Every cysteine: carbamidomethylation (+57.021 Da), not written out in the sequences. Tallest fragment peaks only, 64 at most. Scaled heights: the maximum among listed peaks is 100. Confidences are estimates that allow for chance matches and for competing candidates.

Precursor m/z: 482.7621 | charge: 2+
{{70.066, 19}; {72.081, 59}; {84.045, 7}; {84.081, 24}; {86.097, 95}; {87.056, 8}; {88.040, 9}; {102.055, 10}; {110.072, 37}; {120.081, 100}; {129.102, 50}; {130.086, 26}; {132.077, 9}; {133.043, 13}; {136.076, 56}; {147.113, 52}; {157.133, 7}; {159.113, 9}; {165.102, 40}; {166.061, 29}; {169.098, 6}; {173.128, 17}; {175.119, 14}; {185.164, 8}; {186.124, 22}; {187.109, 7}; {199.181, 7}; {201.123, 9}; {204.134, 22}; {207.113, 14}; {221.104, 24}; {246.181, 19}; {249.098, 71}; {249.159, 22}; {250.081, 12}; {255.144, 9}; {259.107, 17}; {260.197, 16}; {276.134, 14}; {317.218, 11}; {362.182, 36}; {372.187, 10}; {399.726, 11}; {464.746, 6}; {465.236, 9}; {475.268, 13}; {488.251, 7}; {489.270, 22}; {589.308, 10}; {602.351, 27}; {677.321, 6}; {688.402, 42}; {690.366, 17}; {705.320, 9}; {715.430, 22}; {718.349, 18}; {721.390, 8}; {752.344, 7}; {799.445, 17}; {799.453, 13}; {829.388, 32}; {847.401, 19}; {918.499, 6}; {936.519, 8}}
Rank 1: not identified

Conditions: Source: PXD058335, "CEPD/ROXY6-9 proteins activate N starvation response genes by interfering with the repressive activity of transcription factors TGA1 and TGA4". Taxon: Arabidopsis thaliana. Sample conditions: strain: Col-0; material: root; treatment: biotin 150 µM, 1 h; extract: streptavidin pull-down of biotinylated proteins. enzyme=trypsin. The peptides were measured on Q Exactive HF. Peaks come from MaxQuant's processed lists, in which most multiply charged fragments are given as 1+.